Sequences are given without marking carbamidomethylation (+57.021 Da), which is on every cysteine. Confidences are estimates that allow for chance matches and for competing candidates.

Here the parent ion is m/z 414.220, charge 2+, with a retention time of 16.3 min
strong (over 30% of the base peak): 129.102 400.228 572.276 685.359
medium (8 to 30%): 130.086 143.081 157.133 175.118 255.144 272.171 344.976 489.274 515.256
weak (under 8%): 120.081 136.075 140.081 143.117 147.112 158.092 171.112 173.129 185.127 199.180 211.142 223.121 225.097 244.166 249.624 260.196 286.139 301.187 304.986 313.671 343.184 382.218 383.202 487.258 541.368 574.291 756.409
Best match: AALGDQPR
Confidence: near certain, 99%
PTMs: none | Molecular formula: C34H58N12O12 | Theoretical neutral mass: 826.4297 Da | Intensity explained: 73% | Cleavages seen: 6 of 7 | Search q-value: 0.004 | From protein: U5 small nuclear ribonucleoprotein 200 kDa helicase (Snrnp200, Q6P4T2) | Position in protein: 122-129 | Protein's organism: Mus musculus
Explained peaks: 175.12 [y1] | 272.17 [y2] | 400.23 [y3] | 515.26 [y4] | 572.28 [y5] | 685.36 [y6] | 343.18 [y6 2+] | 143.08 [b2] | 158.09 [y1-NH3] | 255.14 [y2-NH3] | 382.22 [y3-H2O] | 383.20 [y3-NH3] | 143.12 [LG-CO internal] | 157.13 [AL-CO internal] | 171.11 [LG internal] | 185.13 [AL internal] | 286.14 [LGD internal]

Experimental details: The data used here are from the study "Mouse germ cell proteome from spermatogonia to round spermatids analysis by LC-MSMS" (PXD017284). The sample comes from Mus musculus. Sample conditions: material: male germ cells; fraction: fraction 5. Proteolytic enzyme: trypsin. For these measurements the instrument was Q Exactive HF and fragmentation was done by HCD.